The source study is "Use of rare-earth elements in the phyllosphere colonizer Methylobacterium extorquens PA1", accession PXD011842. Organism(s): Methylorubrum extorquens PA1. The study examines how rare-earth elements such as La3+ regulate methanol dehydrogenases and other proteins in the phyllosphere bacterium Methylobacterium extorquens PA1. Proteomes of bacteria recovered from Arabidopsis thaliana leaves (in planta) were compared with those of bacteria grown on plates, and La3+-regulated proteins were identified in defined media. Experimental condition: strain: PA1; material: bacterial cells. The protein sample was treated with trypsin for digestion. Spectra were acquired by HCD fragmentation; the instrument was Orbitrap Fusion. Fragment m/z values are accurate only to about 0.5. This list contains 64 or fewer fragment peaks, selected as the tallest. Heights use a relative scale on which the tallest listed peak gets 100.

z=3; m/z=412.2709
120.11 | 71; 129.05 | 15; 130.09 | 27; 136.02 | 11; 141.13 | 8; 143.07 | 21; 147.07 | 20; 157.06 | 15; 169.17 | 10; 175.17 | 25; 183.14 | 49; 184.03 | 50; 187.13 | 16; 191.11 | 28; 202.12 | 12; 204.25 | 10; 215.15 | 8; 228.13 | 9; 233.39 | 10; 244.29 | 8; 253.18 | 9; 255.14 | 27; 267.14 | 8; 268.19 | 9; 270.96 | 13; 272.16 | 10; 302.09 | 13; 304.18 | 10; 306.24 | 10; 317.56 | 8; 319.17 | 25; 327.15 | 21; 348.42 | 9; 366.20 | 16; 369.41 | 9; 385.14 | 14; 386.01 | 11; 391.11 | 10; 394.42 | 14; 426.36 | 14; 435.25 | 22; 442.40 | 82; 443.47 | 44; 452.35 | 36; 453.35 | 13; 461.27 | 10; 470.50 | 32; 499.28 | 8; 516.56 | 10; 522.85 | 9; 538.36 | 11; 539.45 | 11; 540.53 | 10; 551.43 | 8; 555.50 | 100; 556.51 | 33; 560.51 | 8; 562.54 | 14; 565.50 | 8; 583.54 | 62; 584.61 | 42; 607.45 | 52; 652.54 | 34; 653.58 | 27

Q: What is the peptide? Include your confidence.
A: RIVTLPIGLPR (high)

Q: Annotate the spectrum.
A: 175.17 = y1, 369.41 = b3, 442.40 = y4, 470.50 = b4, 555.50 = y5, 556.51 = y5 13C, 565.50 = b5-H2O, 583.54 = b5, 652.54 = y6

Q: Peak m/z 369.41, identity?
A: The signal at m/z 369.41 corresponds to b3, namely the first 3 residues (RIV), charge 1+.

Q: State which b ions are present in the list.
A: b3, b4 and b5.

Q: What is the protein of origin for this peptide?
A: M48 family metalloprotease (KEC54_07755, A0AAX3WM41), residues 651 to 661 (not unique: other genes encoding it, 1).

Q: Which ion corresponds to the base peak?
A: m/z 555.50 is y5: the last 5 residues (IGLPR), charge 1+.